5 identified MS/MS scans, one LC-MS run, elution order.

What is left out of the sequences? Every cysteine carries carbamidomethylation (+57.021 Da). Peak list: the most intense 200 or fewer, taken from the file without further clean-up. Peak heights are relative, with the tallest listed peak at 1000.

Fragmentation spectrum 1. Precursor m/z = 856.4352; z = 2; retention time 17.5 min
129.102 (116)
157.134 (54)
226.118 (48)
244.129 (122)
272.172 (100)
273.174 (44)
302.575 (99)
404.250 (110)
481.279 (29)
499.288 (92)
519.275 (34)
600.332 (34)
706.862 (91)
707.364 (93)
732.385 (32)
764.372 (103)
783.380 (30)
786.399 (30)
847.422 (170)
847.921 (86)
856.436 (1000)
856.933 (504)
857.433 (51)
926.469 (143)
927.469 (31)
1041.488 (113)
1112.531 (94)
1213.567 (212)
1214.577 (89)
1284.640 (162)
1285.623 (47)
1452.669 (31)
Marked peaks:
* 129.102 = y1-H2O
* 157.134 = a2
* 244.129 = internal DK
* 404.250 = y4
* 481.279 = b5-H2O
* 499.288 = b5
* 519.275 = y5
* 600.332 = b6
* 706.862 = y14++
* 707.364 = y14++ M+1
* 732.385 = y7
* 764.372 = y15++
* 783.380 = b16++
* 786.399 = b8
* 847.422 = precursor-H2O++
* 847.921 = precursor-H2O++ M+1
* 856.436 = precursor++
* 856.933 = precursor++ M+1
* 857.433 = precursor++ M+2
* 926.469 = y9
* 927.469 = y9 M+1
* 1041.488 = y10
* 1112.531 = y11
* 1213.567 = y12
* 1214.577 = y12 M+1
* 1452.669 = b15
Rank 1: ALDKATADGHNVDSGLK
Posterior probability: 99%
Modifications: none | Calculated mass: 1710.8537 Da | Bonds covered: 11 of 16 | Order not fixed by the main ion series: A1-L2, K4-A5, G9-H10, N11-V12, S14-G15

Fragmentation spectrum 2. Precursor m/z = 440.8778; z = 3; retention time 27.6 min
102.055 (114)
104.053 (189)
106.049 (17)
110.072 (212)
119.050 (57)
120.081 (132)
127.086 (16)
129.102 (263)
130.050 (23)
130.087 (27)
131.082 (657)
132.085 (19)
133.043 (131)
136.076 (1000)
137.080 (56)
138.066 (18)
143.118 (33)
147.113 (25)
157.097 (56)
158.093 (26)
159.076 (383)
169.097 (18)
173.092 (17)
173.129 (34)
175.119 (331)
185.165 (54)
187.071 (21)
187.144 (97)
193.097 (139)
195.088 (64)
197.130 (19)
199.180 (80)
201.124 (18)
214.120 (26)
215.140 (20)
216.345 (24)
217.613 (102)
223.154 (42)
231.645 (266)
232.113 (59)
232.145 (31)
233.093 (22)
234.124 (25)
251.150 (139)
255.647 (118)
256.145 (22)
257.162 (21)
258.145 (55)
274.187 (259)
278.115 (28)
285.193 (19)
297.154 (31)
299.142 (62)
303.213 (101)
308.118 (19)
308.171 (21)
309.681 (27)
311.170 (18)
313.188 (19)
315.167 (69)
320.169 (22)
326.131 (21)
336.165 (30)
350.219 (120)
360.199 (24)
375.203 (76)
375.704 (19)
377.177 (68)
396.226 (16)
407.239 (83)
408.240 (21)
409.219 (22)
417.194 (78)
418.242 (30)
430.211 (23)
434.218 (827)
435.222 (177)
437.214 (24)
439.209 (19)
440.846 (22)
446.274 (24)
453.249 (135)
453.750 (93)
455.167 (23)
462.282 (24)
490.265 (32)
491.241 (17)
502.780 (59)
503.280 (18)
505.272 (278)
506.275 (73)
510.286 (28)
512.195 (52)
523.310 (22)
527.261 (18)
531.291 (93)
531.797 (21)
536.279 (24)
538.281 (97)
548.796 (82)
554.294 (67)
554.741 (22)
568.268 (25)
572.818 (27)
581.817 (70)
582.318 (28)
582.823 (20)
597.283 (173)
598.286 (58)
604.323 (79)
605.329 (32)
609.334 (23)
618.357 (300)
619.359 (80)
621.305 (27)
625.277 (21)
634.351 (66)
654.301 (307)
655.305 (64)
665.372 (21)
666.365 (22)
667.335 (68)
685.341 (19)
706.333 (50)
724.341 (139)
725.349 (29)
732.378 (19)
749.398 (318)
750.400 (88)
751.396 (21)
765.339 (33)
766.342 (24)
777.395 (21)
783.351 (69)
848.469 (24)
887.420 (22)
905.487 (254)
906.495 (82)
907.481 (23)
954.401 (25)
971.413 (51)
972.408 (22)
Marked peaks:
* 102.055 = imm. E
* 104.053 = imm. M
* 110.072 = imm. H
* 133.043 = imm. C(cam)
* 136.076 = imm. Y
* 137.080 = imm. Y M+1
* 158.093 = y1-NH3
* 159.076 = internal EG-CO
* 175.119 = y1
* 185.165 = a2
* 187.071 = internal EG
* 195.088 = internal HG
* 217.613 = y3++
* 223.154 = internal LH-CO
* 251.150 = internal LH
* 257.162 = y2-NH3
* 274.187 = y2
* 299.142 = y4++
* 308.171 = internal LHG
* 350.219 = b3
* 407.239 = b4
* 408.240 = b4 M+1
* 417.194 = y3-NH3
* 434.218 = y3
* 435.222 = y3 M+1
* 439.209 = internal LHGM
* 510.286 = a5
* 538.281 = b5
* 554.741 = y9++
* 597.283 = y4
* 598.286 = y4 M+1
* 654.301 = y5
* 655.305 = y5 M+1
* 667.335 = b6
* 706.333 = b7-H2O
* 724.341 = b7
* 725.349 = b7 M+1
* 765.339 = y6-H2O
* 766.342 = y6-H2O M+1
* 783.351 = y6
* 887.420 = b8
* 971.413 = y8
Rank 1: VLHGMEGYCVR
Posterior probability: 99%
Modifications: only the fixed ones | Calculated mass: 1319.6115 Da | Bonds covered: 9 of 10 | Order not fixed by the main ion series: V1-L2

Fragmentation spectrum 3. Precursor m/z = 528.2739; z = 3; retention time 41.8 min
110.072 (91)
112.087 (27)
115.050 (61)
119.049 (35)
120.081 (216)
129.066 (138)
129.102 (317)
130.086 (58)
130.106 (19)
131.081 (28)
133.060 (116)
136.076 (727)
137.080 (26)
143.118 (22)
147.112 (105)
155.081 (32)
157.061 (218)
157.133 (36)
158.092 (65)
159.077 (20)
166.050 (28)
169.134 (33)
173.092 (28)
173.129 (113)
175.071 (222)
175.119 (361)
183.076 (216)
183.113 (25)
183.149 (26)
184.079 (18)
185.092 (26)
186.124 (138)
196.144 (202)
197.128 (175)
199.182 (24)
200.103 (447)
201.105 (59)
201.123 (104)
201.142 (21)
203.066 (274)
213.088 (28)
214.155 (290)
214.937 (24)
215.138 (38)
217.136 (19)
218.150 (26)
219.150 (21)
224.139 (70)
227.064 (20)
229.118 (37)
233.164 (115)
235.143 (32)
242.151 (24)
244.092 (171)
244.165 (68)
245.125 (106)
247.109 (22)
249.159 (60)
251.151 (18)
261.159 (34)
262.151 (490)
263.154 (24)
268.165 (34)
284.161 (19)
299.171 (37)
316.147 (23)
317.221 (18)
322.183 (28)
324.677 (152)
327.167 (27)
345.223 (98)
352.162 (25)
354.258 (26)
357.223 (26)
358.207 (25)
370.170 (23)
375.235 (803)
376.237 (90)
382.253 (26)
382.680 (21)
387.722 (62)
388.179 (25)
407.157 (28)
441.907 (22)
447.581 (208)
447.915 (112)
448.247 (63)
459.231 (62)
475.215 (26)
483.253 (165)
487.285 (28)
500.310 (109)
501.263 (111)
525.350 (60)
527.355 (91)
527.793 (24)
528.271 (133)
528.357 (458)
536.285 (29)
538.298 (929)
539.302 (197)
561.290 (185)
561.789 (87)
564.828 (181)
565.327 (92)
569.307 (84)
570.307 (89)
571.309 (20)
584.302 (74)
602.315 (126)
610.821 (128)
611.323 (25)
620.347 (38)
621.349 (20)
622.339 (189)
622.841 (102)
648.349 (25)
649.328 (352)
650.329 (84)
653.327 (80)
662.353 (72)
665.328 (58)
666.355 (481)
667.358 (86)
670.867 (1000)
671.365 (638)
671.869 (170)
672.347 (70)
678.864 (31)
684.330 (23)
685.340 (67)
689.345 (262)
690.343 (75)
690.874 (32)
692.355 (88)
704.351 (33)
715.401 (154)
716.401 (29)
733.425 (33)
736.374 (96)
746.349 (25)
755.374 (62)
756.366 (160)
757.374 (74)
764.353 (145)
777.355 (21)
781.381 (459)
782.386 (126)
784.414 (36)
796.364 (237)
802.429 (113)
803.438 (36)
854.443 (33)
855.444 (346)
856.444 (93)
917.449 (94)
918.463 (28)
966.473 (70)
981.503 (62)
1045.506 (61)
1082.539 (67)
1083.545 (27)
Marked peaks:
* 112.087 = imm. R-NH3
* 136.076 = imm. Y
* 137.080 = imm. Y M+1
* 158.092 = y1-NH3
* 173.129 = internal SL-CO
* 175.071 = a2
* 175.119 = y1
* 183.113 = internal SL-H2O
* 186.124 = internal GK
* 197.128 = internal LT-H2O
* 201.123 = internal SL
* 203.066 = b2
* 215.138 = internal LT
* 229.118 = internal LD
* 244.092 = internal DQ
* 245.125 = y2-NH3
* 262.151 = y2
* 263.154 = y2 M+1
* 316.147 = internal SLD
* 324.677 = y5-H2O++
* 357.223 = y3-H2O
* 358.207 = y3-NH3
* 370.170 = b4-H2O
* 375.235 = y3
* 376.237 = y3 M+1
* 382.680 = y6-NH3++
* 388.179 = b4
* 407.157 = internal DQY
* 459.231 = b9++
* 483.253 = b5-H2O
* 501.263 = b5
* 528.271 = precursor+++
* 538.298 = y4
* 539.302 = y4 M+1
* 584.302 = b6-H2O
* 602.315 = b6
* 648.349 = y5-H2O
* 649.328 = y5-NH3
* 650.329 = y5-NH3 M+1
* 666.355 = y5
* 667.358 = y5 M+1
* 689.345 = b7
* 690.343 = b7 M+1
* 690.874 = y12++
* 764.353 = y6-NH3
* 781.381 = y6
* 782.386 = y6 M+1
* 784.414 = b8-H2O
* 802.429 = b8
* 803.438 = b8 M+1
* 917.449 = b9
* 981.503 = y8
* 1045.506 = b10
* 1082.539 = y9
* 1083.545 = y9 M+1
Rank 1: SDGKLTSLDQYISR
Posterior probability: 99%
Modifications: none | Calculated mass: 1581.7999 Da | Bonds covered: 11 of 13 | Order not fixed by the main ion series: S1-D2, G3-K4

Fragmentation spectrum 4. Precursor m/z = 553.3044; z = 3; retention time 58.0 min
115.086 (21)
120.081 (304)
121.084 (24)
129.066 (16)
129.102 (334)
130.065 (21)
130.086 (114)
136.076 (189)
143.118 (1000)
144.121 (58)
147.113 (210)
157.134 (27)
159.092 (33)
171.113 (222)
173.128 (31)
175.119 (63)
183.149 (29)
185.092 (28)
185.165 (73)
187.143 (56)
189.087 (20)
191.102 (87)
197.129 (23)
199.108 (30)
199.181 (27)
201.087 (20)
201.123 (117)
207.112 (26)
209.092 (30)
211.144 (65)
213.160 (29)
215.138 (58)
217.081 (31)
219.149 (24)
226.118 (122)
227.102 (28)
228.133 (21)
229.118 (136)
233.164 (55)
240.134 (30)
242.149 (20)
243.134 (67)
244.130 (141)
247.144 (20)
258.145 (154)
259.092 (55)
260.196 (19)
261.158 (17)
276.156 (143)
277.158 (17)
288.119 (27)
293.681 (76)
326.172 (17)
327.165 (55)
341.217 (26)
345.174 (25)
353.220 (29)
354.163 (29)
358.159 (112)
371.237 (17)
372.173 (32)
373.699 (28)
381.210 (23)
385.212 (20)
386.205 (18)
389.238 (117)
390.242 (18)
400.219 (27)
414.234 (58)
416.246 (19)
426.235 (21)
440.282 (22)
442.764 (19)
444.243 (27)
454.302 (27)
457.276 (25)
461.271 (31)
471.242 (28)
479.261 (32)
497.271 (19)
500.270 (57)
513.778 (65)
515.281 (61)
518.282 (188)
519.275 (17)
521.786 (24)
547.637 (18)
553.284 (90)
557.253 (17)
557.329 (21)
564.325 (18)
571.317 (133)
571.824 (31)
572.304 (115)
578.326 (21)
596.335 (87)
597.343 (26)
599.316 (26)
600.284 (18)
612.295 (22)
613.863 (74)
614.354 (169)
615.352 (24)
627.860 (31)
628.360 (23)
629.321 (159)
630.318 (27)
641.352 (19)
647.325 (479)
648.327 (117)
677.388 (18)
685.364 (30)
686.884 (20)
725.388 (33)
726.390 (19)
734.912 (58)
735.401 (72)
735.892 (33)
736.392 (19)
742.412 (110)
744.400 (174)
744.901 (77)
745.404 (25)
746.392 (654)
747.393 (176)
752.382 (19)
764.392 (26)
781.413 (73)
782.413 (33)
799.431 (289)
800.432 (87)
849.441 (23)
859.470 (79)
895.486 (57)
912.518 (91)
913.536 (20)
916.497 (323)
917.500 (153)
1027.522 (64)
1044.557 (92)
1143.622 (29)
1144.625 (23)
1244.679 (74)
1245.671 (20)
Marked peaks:
* 129.102 = y1-H2O
* 130.086 = y1-NH3
* 143.118 = a2
* 144.121 = a2 M+1
* 147.113 = y1
* 171.113 = b2
* 173.128 = internal TV-CO
* 185.165 = internal LV-CO
* 199.108 = b4-NH3++
* 201.123 = internal TV
* 213.160 = internal LV
* 215.138 = internal EL-CO
* 228.133 = internal VQ
* 229.118 = internal ID
* 243.134 = internal EL
* 244.130 = internal DK
* 258.145 = b5++
* 259.092 = internal EE
* 276.156 = y2
* 277.158 = y2 M+1
* 327.165 = internal DKT-H2O
* 345.174 = internal DKT
* 354.163 = internal EEL-H2O
* 358.159 = internal VEE
* 372.173 = internal EEL
* 373.699 = y6++
* 386.205 = internal TVQG
* 389.238 = y3
* 390.242 = y3 M+1
* 400.219 = b8++
* 414.234 = b4
* 444.243 = internal DKTV
* 457.276 = internal KTVQ
* 471.242 = internal LVEE
* 497.271 = b5-H2O
* 500.270 = y4-H2O
* 513.778 = y9-H2O++
* 515.281 = b5
* 518.282 = y4
* 596.335 = b6-H2O
* 597.343 = b6-H2O M+1
* 614.354 = b6
* 615.352 = b6 M+1
* 647.325 = y5
* 648.327 = y5 M+1
* 686.884 = y12++
* 725.388 = b7-NH3
* 726.390 = b7-NH3 M+1
* 735.401 = y13-H2O++
* 735.892 = y13-NH3++
* 736.392 = y13-NH3++ M+1
* 742.412 = b7
* 744.400 = y13++
* 744.901 = y13++ M+1
* 745.404 = y13++ M+2
* 746.392 = y6
* 747.393 = y6 M+1
* 781.413 = b8-H2O
* 782.413 = b8-H2O M+1
* 799.431 = b8
* 800.432 = b8 M+1
* 859.470 = y7
* 895.486 = b9-NH3
* 912.518 = b9
* 916.497 = y8
* 917.500 = y8 M+1
* 1027.522 = y9-NH3
* 1044.557 = y9
* 1143.622 = y10
* 1144.625 = y10 M+1
* 1244.679 = y11
Rank 1: GIDKTVQGLVEELEK
Posterior probability: 99%
Modifications: none | Calculated mass: 1656.8934 Da | Bonds covered: 13 of 14 | Order not fixed by the main ion series: G1-I2

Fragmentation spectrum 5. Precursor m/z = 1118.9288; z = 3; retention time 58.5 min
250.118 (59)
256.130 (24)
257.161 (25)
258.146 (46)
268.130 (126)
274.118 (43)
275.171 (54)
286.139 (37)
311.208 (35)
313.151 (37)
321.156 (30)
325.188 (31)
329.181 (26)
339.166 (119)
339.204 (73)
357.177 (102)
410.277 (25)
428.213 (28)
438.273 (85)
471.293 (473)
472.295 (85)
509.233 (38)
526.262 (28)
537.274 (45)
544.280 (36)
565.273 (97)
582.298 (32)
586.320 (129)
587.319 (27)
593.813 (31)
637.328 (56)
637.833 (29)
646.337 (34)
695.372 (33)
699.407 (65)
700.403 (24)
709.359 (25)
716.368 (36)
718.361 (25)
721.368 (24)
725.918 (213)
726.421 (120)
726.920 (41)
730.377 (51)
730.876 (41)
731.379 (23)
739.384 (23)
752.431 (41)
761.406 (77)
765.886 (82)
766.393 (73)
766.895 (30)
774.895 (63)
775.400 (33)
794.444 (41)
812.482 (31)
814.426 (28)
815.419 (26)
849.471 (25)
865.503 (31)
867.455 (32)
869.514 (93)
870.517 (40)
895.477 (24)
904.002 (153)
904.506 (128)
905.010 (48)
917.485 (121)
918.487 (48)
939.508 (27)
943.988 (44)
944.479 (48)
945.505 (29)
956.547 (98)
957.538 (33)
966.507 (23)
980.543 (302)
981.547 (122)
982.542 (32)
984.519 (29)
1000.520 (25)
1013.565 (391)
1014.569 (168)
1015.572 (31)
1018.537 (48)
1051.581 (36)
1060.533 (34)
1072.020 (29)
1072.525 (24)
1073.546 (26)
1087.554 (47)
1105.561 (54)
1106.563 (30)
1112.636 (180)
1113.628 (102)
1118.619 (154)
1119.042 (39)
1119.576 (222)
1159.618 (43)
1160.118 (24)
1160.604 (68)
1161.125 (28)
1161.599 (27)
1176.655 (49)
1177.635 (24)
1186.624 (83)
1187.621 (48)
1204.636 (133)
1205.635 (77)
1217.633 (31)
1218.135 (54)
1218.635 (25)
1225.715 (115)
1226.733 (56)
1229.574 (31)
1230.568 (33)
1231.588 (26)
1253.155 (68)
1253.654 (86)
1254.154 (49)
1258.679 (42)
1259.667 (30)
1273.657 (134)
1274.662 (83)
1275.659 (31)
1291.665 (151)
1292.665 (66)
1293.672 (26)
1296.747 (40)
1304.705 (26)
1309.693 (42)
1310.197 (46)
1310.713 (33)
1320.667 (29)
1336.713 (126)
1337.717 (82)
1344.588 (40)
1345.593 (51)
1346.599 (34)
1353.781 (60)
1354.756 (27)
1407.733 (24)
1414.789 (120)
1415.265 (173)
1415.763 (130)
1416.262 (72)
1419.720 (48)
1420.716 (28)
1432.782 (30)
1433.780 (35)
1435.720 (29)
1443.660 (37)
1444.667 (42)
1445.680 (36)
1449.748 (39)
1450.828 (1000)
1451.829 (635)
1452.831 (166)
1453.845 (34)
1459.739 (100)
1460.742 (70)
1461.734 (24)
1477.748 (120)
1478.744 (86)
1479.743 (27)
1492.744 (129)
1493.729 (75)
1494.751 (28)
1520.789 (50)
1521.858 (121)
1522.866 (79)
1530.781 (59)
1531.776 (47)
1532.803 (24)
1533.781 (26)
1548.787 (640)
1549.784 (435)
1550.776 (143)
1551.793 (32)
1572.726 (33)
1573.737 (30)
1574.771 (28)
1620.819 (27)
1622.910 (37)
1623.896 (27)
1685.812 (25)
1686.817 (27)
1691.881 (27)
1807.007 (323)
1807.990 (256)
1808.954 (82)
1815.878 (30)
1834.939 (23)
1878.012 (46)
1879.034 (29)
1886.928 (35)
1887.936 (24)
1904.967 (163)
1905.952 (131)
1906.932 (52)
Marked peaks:
* 256.130 = internal APS
* 257.161 = y2-H2O
* 258.146 = y2-NH3
* 274.118 = internal SW
* 275.171 = y2
* 325.188 = internal PVQ
* 329.181 = a3
* 339.166 = b3-H2O
* 339.204 = internal PGAL
* 357.177 = b3
* 428.213 = b4
* 438.273 = internal PGALV
* 471.293 = y4
* 472.295 = y4 M+1
* 544.280 = b11-H2O++
* 565.273 = b5
* 586.320 = y5
* 587.319 = y5 M+1
* 593.813 = b12-H2O++
* 637.328 = b13-H2O++
* 637.833 = b13-H2O++ M+1
* 646.337 = b13++
* 699.407 = y6
* 730.377 = b14-H2O++
* 730.876 = b14-H2O++ M+1
* 731.379 = b14-H2O++ M+2
* 739.384 = b14++
* 761.406 = b7
* 765.886 = b15-H2O++
* 766.393 = b15-H2O++ M+1
* 766.895 = b15-H2O++ M+2
* 774.895 = b15++
* 775.400 = b15++ M+1
* 812.482 = y7
* 814.426 = b16-H2O++
* 869.514 = y8
* 870.517 = y8 M+1
* 895.477 = y19-NH3++
* 904.002 = y19++
* 904.506 = y19++ M+1
* 905.010 = y19++ M+2
* 917.485 = b9
* 918.487 = b9 M+1
* 939.508 = y20++
* 1000.520 = b10-H2O
* 1018.537 = b10
* 1072.020 = b22-NH3++
* 1072.525 = b22-NH3++ M+1
* 1087.554 = b11-H2O
* 1105.561 = b11
* 1106.563 = b11 M+1
* 1160.604 = y24-NH3++
* 1186.624 = b24++
* 1204.636 = b12
* 1205.635 = b12 M+1
* 1273.657 = b13-H2O
* 1274.662 = b13-H2O M+1
* 1275.659 = b13-H2O M+2
* 1291.665 = b13
* 1292.665 = b13 M+1
* 1293.672 = b13 M+2
* 1449.748 = a14
* 1459.739 = b14-H2O
* 1460.742 = b14-H2O M+1
* 1461.734 = b14-H2O M+2
* 1477.748 = b14
* 1478.744 = b14 M+1
* 1479.743 = b14 M+2
* 1520.789 = a15
* 1530.781 = b15-H2O
* 1531.776 = b15-H2O M+1
* 1548.787 = b15
* 1549.784 = b15 M+1
* 1550.776 = b15 M+2
* 1551.793 = b15 M+3
* 1622.910 = y17
* 1807.007 = y19
* 1878.012 = y20
Rank 1: IDQAHPVGVTSVSWAPSMAPGALVGGGLLDPVQK
Posterior probability: 90%
Modifications: none | Calculated mass: 3353.7442 Da | Bonds covered: 19 of 33 | Order not fixed by the main ion series: I1-Q3, P6-V7, G8-V9, P16-S17, M18-V24, P31-V32, Q33-K34

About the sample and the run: Protease for the digest: trypsin. Source instrument: Q Exactive HF.